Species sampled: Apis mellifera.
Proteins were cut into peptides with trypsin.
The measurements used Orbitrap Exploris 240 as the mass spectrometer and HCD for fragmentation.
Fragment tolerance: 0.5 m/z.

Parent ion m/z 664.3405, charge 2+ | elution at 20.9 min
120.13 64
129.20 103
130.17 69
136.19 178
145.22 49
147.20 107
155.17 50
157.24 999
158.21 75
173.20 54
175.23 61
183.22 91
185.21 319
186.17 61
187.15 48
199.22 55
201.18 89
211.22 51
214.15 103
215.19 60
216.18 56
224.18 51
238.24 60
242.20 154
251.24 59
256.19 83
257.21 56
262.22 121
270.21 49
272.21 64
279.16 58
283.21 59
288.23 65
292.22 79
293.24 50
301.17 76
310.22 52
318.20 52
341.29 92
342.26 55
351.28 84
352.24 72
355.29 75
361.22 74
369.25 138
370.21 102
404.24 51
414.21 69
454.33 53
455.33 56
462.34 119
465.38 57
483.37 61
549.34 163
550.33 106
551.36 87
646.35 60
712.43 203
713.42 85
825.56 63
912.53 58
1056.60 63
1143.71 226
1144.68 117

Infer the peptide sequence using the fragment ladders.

Precursor neutral mass is 1326.666 Da (m/z 664.3405, charge state 2+).

For the y series, read from the C-terminus and start from water plus a proton (19.018):
y1 147.20: +128.18 = K/Q
y2 262.22: +115.02 = D
y3 361.22: +99.00 = V
y4 462.34: +101.12 = T
y5 549.34: +87.00 = S
y6 712.43: +163.09 = Y
y7 825.56: +113.13 = L/I
y8 912.53: +86.97 = S
y10 1056.60: +144.07 = possibly G + S (order not shown)
y11 1143.71: +87.11 = S
Between the last y ion and the whole peptide (MH+): 183.96 = possibly A + L/I, or P + S (order not shown)

The b series goes from the N-terminus, and its starting value is a proton (1.007):
b2 185.21: +184.20 = possibly A + L/I, or P + S (order not shown)
b3 272.21: +87.00 = S

Together the steps give {184.20}S{144.07}SLYSTVD(K/Q), with each open stretch written as its mass. L stands for leucine or isoleucine, which have the same mass.

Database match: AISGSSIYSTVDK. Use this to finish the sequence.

184.20 = AI (calculated 184.121)
144.07 = GS (calculated 144.053)
Total: 1326.667 Da calculated, 1326.666 Da from the precursor.

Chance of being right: 0.99
Identified fragments: 147.20: y1, 262.22: y2, 361.22: y3, 462.34: y4, 549.34: y5, 712.43: y6, 825.56: y7, 912.53: y8, 1056.60: y10, 1143.71: y11, 185.21: b2, 272.21: b3, 129.20: y1-H2O, 157.24: a2, 301.17: a4, 136.19: Y immonium, 713.42: y6 M+1, 1144.68: y11 M+1